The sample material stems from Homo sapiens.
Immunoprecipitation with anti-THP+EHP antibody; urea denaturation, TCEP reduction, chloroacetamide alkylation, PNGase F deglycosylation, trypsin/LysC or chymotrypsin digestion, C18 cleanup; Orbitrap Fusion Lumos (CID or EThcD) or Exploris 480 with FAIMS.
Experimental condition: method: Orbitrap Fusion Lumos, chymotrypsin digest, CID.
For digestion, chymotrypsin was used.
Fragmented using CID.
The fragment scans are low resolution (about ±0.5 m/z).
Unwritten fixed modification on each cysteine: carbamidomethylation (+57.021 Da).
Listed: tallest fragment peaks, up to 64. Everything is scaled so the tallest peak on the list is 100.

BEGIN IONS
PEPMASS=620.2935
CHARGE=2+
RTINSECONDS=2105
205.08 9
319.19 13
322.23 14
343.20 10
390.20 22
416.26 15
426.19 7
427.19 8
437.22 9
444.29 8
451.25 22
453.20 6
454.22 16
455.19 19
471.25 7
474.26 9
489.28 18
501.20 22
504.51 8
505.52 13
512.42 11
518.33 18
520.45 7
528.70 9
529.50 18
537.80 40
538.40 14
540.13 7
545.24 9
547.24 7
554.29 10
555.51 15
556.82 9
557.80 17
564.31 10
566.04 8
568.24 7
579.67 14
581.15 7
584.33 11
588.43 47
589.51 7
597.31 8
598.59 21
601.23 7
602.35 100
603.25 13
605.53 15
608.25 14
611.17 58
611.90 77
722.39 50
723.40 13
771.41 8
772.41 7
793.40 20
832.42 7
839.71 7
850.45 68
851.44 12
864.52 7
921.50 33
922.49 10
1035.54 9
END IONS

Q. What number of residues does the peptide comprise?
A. Peptide length = 12 residues.

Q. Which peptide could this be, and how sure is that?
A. M(ox)GNAGATGLERF - 99%

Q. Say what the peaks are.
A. [(322.23, "y2"), (451.25, "y3"), (564.31, "y4"), (722.39, "y6"), (793.40, "y7"), (850.45, "y8"), (426.19, "y8^2"), (921.50, "y9"), (1035.54, "y10"), (205.08, "b2"), (319.19, "b3"), (390.20, "b4"), (832.42, "y8-18"), (501.20, "b6-17"), (601.23, "b7-18"), (771.41, "b9-18"), (518.33, "y10^2 or b6"), (537.80, "b11^2 or y11-18^2"), (611.17, "parent-18^2"), (723.40, "y6 isotope"), (851.44, "y8 isotope"), (922.49, "y9 isotope")]

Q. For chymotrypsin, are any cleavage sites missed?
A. 1, located after L9.

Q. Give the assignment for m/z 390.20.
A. m/z 390.20 is labelled b4, which refers to the first 4 residues (MGNA), charge 1+.